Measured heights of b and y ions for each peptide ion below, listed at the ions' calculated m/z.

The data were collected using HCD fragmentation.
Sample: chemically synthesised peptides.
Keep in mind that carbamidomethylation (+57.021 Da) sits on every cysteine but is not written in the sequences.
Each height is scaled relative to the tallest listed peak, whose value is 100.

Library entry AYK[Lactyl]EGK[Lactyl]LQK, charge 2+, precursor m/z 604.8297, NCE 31
147.1128 22 <y1>
235.1077 22 <b2>
275.1714 15 <y2>
388.2554 18 <y3>
435.2238 35 <b3>
487.7795 44 <y7²⁺>
564.2664 9 <b4>
569.3112 14 <y8²⁺>
588.3715 6 <y4>
621.2878 1 <b5>
645.3930 47 <y5>
774.4356 100 <y6>
821.4039 2 <b6>
934.4880 1 <b7>
974.5517 82 <y7>
1062.5466 1 <b8>
1137.6150 1 <y8>

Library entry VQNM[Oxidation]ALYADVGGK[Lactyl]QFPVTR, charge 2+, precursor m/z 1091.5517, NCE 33
175.1190 46 <y1>
228.1343 16 <b2>
276.1666 8 <y2>
342.1772 25 <b3>
472.2878 57 <y4>
489.2126 10 <b4>
560.2497 9 <b5>
619.3562 23 <y5>
673.3338 11 <b6>
747.4148 15 <y6>
755.3884 15 <y13²⁺>
836.3971 5 <b7>
1004.5524 29 <y8>
1061.5739 80 <y9>
1160.6422 62 <y10>
1275.6692 51 <y11>
1346.7063 98 <y12>
1509.7697 100 <y13>
1622.8536 38 <y14>
1693.8907 19 <y15>

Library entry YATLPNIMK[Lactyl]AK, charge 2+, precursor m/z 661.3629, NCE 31
147.1128 10 <y1>
218.1499 5 <y2>
235.1077 49 <b2>
336.1554 48 <b3>
418.2660 13 <y3>
437.2468 30 <y7²⁺>
449.2395 1 <b4>
493.7888 3 <y8²⁺>
544.3126 1 <y9²⁺>
546.2922 1 <b5>
549.3065 19 <y4>
773.4192 1 <b7>
776.4335 7 <y6>
873.4863 100 <y7>
986.5703 8 <y8>
1087.6180 12 <y9>
1158.6552 1 <y10>

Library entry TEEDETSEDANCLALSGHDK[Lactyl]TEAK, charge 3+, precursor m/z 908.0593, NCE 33
147.1128 21 <y1>
218.1499 27 <y2>
231.0975 100 <b2>
347.1925 15 <y3>
360.1401 27 <b3>
448.2402 20 <y4>
475.1671 25 <b4>
648.3563 14 <y5>
763.3832 18 <y6>
900.4421 16 <y7>
957.4636 21 <y8>
1044.4956 60 <y9>
1157.5797 65 <y10>
1228.6168 53 <y11>
1341.7009 16 <y12>

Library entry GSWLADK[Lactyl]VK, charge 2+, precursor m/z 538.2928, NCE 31
145.0608 7 <b2>
147.1128 40 <y1>
246.1812 13 <y2>
331.1401 17 <b3>
446.2973 13 <y3>
466.2660 1 <y7²⁺>
561.3243 31 <y4>
632.3614 100 <y5>
745.4454 59 <y6>
931.5247 8 <y7>

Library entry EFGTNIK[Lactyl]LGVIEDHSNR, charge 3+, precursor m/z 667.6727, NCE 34
175.1190 7 <y1>
257.1300 6 <y4²⁺>
277.1183 6 <b2>
289.1619 5 <y2>
314.6435 4 <y5²⁺>
334.1397 2 <b3>
376.1939 16 <y3>
379.1648 6 <y6²⁺>
435.1874 1 <b4>
435.7068 23 <y7²⁺>
485.2411 5 <y8²⁺>
513.2528 50 <y4>
513.7518 35 <y9²⁺>
570.2938 32 <y10²⁺>
628.2798 28 <y5>
670.3519 31 <y11²⁺>
726.8939 7 <y12²⁺>
757.3223 49 <y6>
783.9153 3 <y13²⁺>
862.9500 4 <y15²⁺>
870.4064 66 <y7>
969.4749 16 <y8>
1026.4963 100 <y9>
1139.5803 59 <y10>
1339.6964 19 <y11>
1452.7805 1 <y12>

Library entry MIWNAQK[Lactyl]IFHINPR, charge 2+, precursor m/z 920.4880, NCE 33
175.1190 48 <y1>
245.1318 16 <b2>
272.1717 50 <y2>
386.2146 44 <y3>
431.2112 11 <b3>
499.2987 41 <y4>
545.2541 14 <b4>
616.2912 18 <b5>
636.3576 85 <y5>
783.4260 100 <y6>
798.4257 16 <y12²⁺>
896.5101 81 <y7>
1096.6262 70 <y8>
1224.6848 70 <y9>
1295.7219 70 <y10>
1409.7648 67 <y11>
1595.8441 23 <y12>

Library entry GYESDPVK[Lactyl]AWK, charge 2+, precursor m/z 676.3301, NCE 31
147.1128 41 <y1>
221.0921 100 <b2>
333.1921 25 <y2>
350.1347 20 <b3>
400.7369 27 <y6²⁺>
404.2292 42 <y3>
437.1667 3 <b4>
510.2376 1 <b9²⁺>
604.3453 39 <y4>
703.4138 6 <y5>
748.3148 2 <b7>
800.4665 98 <y6>
915.4935 26 <y7>
948.4309 2 <b8>
1002.5255 34 <y8>
1131.5681 20 <y9>

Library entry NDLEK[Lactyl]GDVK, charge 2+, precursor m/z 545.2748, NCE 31
147.1128 31 <y1>
230.0771 72 <b2>
246.1812 46 <y2>
336.6636 1 <b5²⁺>
343.1612 29 <b3>
361.2082 10 <y3>
365.1743 2 <b6²⁺>
374.1978 6 <y6²⁺>
418.2296 36 <y4>
430.7398 1 <y7²⁺>
472.2038 5 <b4>
618.3457 50 <y5>
672.3199 1 <b5>
747.3883 100 <y6>
844.3683 1 <b7>
860.4724 50 <y7>
943.4367 1 <b8>
975.4993 11 <y8>

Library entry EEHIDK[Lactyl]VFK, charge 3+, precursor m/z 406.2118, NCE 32
147.1128 86 <y1>
147.5943 4 <y2²⁺>
197.1284 5 <y3²⁺>
198.5793 1 <b3²⁺>
255.1214 1 <b4²⁺>
259.0925 1 <b2>
294.1812 100 <y2>
297.1865 4 <y4²⁺>
393.2496 31 <y3>
396.1514 6 <b3>
479.7715 5 <y7²⁺>
509.2354 1 <b4>
544.2928 2 <y8²⁺>
593.3657 7 <y4>
708.3926 6 <y5>
821.4767 3 <y6>
824.3785 5 <b6>
923.4469 1 <b7>